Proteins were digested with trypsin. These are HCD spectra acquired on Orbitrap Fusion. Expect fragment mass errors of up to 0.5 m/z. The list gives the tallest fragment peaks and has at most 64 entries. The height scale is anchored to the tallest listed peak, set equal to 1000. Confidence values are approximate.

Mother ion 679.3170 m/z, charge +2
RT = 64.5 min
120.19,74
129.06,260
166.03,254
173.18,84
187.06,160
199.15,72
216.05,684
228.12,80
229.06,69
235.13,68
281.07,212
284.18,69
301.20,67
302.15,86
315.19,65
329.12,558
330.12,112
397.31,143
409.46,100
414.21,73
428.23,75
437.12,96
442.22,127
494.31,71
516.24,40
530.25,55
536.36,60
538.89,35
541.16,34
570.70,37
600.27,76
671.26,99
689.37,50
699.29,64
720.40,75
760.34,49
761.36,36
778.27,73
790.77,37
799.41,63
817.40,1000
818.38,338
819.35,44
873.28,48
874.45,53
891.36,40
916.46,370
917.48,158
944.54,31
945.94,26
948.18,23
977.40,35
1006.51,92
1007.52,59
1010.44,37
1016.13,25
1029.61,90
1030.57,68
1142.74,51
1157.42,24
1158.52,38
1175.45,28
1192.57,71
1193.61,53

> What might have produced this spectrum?
#1 AKDNTFTLDADF, confident

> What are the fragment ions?
120.19 is Imm-F, 166.03 is y1, 281.07 is y2, 315.19 is b3, 530.25 is b5, 671.26 is p-17(2+), 760.34 is b7-18, 778.27 is b7, 873.28 is b8-18, 874.45 is b8-17, 891.36 is b8, 1006.51 is b9, 1007.52 is b9 isotope, 1158.52 is y10, 1175.45 is b11-17, 1192.57 is b11, 1193.61 is b11 isotope